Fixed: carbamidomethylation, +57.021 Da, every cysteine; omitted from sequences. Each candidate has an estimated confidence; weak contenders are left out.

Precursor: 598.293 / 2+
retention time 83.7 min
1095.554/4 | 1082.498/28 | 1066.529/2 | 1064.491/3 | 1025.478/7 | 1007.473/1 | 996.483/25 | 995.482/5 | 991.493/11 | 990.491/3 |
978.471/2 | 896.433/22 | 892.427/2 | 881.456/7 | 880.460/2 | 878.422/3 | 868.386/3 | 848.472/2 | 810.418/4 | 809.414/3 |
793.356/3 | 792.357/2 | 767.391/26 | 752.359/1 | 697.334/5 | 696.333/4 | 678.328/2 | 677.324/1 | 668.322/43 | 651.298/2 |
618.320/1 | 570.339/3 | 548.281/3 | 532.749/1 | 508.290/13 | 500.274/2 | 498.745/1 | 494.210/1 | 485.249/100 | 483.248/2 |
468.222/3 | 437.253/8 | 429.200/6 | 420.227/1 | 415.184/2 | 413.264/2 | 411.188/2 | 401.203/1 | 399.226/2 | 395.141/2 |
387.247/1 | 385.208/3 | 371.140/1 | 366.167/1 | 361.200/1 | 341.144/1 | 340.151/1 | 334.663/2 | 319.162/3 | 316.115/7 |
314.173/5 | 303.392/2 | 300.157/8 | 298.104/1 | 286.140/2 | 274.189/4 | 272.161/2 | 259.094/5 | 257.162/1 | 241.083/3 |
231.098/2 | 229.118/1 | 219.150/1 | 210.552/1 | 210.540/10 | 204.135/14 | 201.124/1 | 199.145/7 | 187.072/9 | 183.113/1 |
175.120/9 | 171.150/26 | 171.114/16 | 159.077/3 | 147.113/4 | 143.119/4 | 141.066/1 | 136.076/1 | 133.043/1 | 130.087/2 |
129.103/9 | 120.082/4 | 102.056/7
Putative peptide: LGEEVCAYVR [confident, 99%]
Calculated monoisotopic mass: 1194.5703 Da
Cleavages seen: 9 of 9
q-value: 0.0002
Residues whose order the peaks leave open: none
Peak assignments:
175.120 y1
274.189 y2
437.253 y3
508.290 y4
668.322 y5
334.663 y5 2+
767.391 y6
896.433 y7
1025.478 y8
1082.498 y9
171.114 b2
300.157 b3
429.200 b4
257.162 y2-NH3
420.227 y3-NH3
651.298 y5-NH3
878.422 y7-H2O
1007.473 y8-H2O
1064.491 y9-H2O
532.749 y9-H2O 2+
411.188 b4-H2O
143.119 a2
272.161 a3
401.203 a4
298.104 int. GEE-H2O
316.115 int. GEE
395.141 int. CAY
415.184 int. GEEV
494.210 int. VCAY
102.056 imm. E
133.043 imm. C(cam)
136.076 imm. Y

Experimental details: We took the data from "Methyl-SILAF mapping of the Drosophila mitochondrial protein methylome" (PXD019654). The sample was sourced from Drosophila melanogaster. Proteins were cut into peptides with trypsin. The spectra were recorded with HCD fragmentation.